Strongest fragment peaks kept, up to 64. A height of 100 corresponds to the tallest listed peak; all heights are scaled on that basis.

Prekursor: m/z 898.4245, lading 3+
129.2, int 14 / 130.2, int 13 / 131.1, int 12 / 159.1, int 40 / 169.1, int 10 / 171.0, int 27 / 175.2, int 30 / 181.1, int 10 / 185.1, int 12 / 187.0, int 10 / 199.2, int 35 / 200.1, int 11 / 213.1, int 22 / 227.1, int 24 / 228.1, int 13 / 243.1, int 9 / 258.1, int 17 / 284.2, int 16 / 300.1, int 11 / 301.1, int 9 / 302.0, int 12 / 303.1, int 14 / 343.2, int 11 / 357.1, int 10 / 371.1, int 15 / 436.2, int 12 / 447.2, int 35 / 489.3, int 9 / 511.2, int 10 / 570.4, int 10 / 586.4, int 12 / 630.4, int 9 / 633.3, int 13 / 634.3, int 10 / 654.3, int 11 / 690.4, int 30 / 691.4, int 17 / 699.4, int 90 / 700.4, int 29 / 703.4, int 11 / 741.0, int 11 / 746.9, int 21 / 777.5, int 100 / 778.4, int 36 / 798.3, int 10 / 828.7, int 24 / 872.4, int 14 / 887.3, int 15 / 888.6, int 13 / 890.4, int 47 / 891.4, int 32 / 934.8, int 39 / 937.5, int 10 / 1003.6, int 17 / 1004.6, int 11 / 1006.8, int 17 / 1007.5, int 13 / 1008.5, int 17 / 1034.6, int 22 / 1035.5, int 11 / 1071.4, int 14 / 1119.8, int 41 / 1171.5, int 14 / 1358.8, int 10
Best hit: SAVPTPEGSPDAGAVWHYGDPLGEQR
ID confidence: secure, 99%
Also possible: none found
Elemental formula: C118H173N33O40 | Theoretical neutral mass: 2692.2518 Da | Precursor mass error: -0.0 ppm | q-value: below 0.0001 | Protein match: Glycine cleavage T protein (Aminomethyl transferase) (MSMEI_5642, I7G8V2) | Position in protein: 2-27 | Order taken from the database: S1-V3, P4-T5, G8-S9, P10-D11, A12-W16, G19-D20, P21-L22, G23-E24
Peak labels:
175.2 → y1
258.1 → b3
303.1 → y2
436.2 → y8++
489.3 → y4
586.4 → y10++
699.4 → y6
700.4 → y6 iso1
746.9 → y21+++
828.7 → y15++
934.8 → y17++
1006.8 → y19++
1034.6 → y9
1035.5 → y9 iso1
1071.4 → y20++
1119.8 → y21++
1171.5 → y10

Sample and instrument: The analysed material came from Mycolicibacterium smegmatis. Sample details: material: whole cells; medium: Middlebrook 7H9; time: mid-exponential phase (OD600 0.8); genotype: nagA deletion mutant. Proteolysis: trypsin. Spectra were acquired on Orbitrap Fusion. MS2 resolution: low (0.5 m/z tolerance).